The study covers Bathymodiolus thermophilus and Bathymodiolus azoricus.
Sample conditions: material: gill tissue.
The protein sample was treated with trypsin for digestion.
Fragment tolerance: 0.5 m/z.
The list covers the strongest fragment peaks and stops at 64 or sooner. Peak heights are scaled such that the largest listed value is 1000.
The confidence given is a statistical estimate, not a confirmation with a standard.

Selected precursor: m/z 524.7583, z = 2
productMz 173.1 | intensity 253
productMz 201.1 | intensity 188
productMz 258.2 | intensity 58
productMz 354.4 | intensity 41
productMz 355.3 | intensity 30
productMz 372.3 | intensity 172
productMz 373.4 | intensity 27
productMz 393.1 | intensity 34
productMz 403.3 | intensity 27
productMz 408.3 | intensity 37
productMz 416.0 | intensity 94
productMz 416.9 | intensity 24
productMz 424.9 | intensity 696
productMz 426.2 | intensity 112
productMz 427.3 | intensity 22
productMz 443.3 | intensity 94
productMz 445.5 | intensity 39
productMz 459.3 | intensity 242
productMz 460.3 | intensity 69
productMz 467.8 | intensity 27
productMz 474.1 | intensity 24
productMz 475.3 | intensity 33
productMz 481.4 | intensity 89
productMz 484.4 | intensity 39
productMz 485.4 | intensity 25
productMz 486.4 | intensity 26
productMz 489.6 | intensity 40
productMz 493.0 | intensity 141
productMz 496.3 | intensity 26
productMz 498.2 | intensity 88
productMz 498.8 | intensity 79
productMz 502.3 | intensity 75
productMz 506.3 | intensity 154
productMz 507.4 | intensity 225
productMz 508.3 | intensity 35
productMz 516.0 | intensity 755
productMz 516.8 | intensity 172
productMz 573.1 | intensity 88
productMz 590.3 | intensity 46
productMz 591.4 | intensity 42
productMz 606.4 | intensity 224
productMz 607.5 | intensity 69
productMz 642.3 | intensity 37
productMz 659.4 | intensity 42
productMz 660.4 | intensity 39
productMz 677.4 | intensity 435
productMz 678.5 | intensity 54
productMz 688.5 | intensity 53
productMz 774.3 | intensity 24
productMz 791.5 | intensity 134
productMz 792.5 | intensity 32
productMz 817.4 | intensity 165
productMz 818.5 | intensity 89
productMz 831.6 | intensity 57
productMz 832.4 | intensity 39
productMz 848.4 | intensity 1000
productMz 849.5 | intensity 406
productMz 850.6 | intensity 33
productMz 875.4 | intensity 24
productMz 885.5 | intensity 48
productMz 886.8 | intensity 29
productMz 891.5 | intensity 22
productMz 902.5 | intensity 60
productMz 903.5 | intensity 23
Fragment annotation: 459.3 y4 | 606.4 y5 | 677.4 y6 | 791.5 y7 | 848.4 y8 | 424.9 y8++ | 481.4 y9++ | 201.1 b2 | 443.3 b5 | 590.3 b6 | 902.5 b9 | 416.0 y8-H2O++ | 426.2 b5-NH3 | 885.5 b9-NH3 | 173.1 a2 | 372.3 y3 or b4 | 516.0 parent-H2O++ | 427.3 b5-NH3 iso1 | 460.3 y4 iso1 | 607.5 y5 iso1 | 678.5 y6 iso1 | 792.5 y7 iso1 | 849.5 y8 iso1 | 903.5 b9 iso1
First choice: SLGNAM(+15.99)SPQK - 0.99
Modifications: oxidation on M6
Observed mass: 1047.502 Da